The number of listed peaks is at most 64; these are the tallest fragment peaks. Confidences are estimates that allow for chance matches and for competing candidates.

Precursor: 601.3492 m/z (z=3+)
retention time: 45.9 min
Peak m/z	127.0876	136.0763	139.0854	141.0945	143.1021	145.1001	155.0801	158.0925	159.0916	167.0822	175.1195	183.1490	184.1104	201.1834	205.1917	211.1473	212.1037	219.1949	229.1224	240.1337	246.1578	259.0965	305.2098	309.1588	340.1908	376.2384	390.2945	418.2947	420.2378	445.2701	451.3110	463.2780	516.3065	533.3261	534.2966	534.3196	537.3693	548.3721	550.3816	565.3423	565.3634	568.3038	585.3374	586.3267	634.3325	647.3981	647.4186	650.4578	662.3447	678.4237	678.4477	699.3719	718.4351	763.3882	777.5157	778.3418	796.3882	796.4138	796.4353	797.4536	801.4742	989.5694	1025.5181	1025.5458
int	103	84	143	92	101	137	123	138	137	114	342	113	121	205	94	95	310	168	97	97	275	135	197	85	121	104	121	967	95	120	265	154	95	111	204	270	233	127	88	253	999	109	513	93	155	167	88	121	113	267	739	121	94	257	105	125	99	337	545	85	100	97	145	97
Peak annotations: 158.0925 [y1-17]; 175.1195 [y1]; 212.1037 [internal PN]; 246.1578 [y2]; 390.2945 [a1]; 418.2947 [b1]; 537.3693 [a2]; 565.3634 [b2]; 568.3038 [y5-17]; 585.3374 [y5]; 650.4578 [a3]; 678.4477 [b3]; 699.3719 [y6]; 777.5157 [b4]; 796.4353 [y7]; 1025.5458 [y10]
Sequences that fit:
  [iTRAQ8plex]-LFLVGTAPNPLEAR, 0.99
Modified residues: an iTRAQ 8-plex tag on the N-terminus | Chemical formula: C76[13C]7H136N21[15N]O22 | Theoretical neutral mass: 1801.0405 Da | Organism: Felis catus | Observed mass: 1801.026 Da | Stretches of unproven order: G5-A7, P10-E12

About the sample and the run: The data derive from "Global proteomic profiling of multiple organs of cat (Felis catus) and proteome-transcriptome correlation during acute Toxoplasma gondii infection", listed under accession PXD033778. The sample originates from Felis catus. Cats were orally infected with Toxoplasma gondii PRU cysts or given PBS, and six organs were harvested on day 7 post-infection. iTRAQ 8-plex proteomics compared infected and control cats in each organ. Conditions of this sample: time: 7 days post-infection. For digestion, trypsin was used. The instrument used was TripleTOF 5600.